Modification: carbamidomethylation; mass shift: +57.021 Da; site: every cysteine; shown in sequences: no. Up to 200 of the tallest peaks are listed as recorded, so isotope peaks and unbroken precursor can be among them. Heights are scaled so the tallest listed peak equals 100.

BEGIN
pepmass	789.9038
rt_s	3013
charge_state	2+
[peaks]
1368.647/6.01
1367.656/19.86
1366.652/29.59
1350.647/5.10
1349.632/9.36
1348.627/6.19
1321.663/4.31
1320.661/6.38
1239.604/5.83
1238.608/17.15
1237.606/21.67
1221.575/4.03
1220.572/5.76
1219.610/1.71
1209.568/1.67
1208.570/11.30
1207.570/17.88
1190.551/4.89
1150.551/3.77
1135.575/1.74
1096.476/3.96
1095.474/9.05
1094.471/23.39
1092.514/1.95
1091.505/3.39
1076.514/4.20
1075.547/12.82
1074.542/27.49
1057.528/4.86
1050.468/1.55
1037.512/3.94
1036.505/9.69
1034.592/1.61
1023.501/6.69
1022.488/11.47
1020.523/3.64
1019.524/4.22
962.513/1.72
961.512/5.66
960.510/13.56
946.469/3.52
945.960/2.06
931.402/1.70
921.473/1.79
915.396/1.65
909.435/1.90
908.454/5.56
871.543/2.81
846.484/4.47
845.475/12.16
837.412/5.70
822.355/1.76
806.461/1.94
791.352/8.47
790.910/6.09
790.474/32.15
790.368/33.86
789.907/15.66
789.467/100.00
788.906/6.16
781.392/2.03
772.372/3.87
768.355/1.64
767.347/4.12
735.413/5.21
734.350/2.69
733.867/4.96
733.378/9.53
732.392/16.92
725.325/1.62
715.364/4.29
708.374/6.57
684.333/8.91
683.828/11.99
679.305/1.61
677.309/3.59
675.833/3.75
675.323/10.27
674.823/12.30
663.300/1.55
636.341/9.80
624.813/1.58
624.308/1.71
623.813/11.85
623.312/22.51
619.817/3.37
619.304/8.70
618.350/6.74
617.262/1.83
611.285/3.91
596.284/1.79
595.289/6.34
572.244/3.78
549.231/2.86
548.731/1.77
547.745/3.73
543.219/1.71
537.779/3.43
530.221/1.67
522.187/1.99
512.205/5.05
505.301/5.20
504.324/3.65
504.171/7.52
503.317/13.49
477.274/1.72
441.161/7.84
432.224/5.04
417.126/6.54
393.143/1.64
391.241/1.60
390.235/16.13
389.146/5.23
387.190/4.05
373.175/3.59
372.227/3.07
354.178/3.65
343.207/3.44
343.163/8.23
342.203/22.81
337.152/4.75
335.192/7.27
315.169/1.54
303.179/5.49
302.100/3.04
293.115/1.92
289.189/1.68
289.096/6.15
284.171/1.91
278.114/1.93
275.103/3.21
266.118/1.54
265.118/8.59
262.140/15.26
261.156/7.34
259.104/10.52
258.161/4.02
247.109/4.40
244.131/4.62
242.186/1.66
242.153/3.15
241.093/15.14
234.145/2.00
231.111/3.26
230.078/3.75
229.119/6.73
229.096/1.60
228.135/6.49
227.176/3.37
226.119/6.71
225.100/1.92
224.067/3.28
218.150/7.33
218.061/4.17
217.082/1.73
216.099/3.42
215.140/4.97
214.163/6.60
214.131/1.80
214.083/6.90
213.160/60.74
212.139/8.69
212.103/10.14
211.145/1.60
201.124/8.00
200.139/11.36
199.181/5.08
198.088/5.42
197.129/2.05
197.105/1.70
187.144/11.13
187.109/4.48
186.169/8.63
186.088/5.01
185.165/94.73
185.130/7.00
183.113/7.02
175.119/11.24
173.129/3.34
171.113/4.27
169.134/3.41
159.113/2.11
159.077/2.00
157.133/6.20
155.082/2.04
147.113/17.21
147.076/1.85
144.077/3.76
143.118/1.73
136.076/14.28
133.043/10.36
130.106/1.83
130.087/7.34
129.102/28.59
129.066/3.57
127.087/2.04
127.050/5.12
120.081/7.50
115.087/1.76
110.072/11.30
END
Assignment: LVEYNDINDIKDK 0.99
Modifications: none | Molecular formula: C69H111N17O25 | Theoretical neutral mass: 1577.7937 Da | Backbone bonds with an ion: 11 of 12 | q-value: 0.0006 | Protein: protein disulfide-isomerase (GL50803_009413, E2RTZ3) | Protein's organism: Giardia intestinalis | Precursor neutral mass: 1577.793 Da | Specificity: one end was not made by the enzyme
Peak labels: 129.102 y1-H2O, 130.087 y1-NH3, 130.106 y1-H2O isotope, 136.076 immonium Y, 147.113 y1, 185.165 a2, 186.169 a2 isotope, 200.139 internal-IN-CO, 201.124 internal-VE-CO, 213.160 b2, 214.163 b2 isotope, 228.135 internal-IN, 229.119 internal-VE, 230.078 internal-ND, 242.186 internal-IK, 244.131 y2-H2O, 262.140 y2, 265.118 internal-EY-CO, 275.103 internal-EY-H2O, 278.114 internal-YN, 293.115 internal-EY, 342.203 b3, 343.163 internal-NDI, 343.207 b3 isotope, 372.227 y3-H2O, 390.235 y3, 391.241 y3 isotope, 393.143 internal-YND, 503.317 y4, 504.324 y4 isotope, 522.187 internal-EYND, 537.779 y9++, 618.350 y5, 619.304 b5, 674.823 y11-H2O++, 675.323 y11-H2O++ isotope, 683.828 y11++, 684.333 y11++ isotope, 715.364 y6-NH3, 732.392 y6, 781.392 p-NH3++, 789.907 p++, 845.475 y7, 846.484 y7 isotope, 1074.542 y9, 1075.547 y9 isotope, 1220.572 y10-NH3, 1221.575 y10-NH3 isotope, 1237.606 y10, 1238.608 y10 isotope, 1239.604 y10 2nd isotope, 1348.627 y11-H2O, 1349.632 y11-NH3, 1350.647 y11-NH3 isotope, 1366.652 y11, 1367.656 y11 isotope, 1368.647 y11 2nd isotope

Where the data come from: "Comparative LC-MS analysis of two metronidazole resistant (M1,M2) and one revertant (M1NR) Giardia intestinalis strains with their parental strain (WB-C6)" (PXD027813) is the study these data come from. Species of origin: Giardia lamblia ATCC 50803. Sample details: material: trophozoite cells; medium: TYI-S-33; strain: WB-C6; genotype: parental, metronidazole sensitive. Protein cleavage by trypsin. Instrument: Q Exactive Plus; fragmentation: HCD.